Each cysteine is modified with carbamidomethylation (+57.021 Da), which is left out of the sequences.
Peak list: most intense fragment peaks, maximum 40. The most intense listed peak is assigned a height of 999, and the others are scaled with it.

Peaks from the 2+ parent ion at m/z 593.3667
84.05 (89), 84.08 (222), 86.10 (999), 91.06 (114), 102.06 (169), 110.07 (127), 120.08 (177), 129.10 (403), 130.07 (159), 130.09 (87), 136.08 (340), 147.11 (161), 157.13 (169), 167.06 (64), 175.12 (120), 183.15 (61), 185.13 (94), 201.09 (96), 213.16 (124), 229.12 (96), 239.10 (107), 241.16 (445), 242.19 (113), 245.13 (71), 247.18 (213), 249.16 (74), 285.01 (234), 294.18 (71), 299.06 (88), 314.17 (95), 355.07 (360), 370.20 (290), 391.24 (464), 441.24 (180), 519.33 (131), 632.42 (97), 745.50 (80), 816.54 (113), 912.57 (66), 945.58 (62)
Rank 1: [Formyl]-LVEAIIKPFK, probability 0.90
Mass error: +1.6 ppm; Intensity explained: 71%; Organism: Nitrospira moscoviensis; Observed mass: 1184.719 Da
Annotated peaks:
| m/z | ion |
|---|---|
| 84.05 | immonium E-18 |
| 84.08 | immonium K-17 |
| 86.10 | immonium L/I |
| 102.06 | immonium E |
| 120.08 | immonium F |
| 129.10 | y1-18 |
| 130.09 | y1-17 |
| 147.11 | y1 |
| 157.13 | int AI-28 |
| 185.13 | int AI |
| 201.09 | int EA |
| 213.16 | a2 |
| 229.12 | int VE |
| 241.16 | b2 |
| 242.19 | int IK |
| 245.13 | int PF |
| 294.18 | y2 |
| 314.17 | int EAI |
| 370.20 | b3 |
| 391.24 | y3 |
| 441.24 | b4 |
| 519.33 | y4 |
| 632.42 | y5 |
| 745.50 | y6 |
| 816.54 | y7 |
| 945.58 | y8 |

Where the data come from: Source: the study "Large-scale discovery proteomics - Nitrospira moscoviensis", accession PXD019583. Species: Nitrospira moscoviensis. Conditions of this sample: strain: M-1; genome: NZ_CP011801.1; material: cells; medium: NOB mineral salts medium with nitrite; setting: membrane bioreactor, steady state; extract: membrane protein fraction (DDM solubilised). Proteolytic enzyme: trypsin. Mass spectrometer: Q Exactive.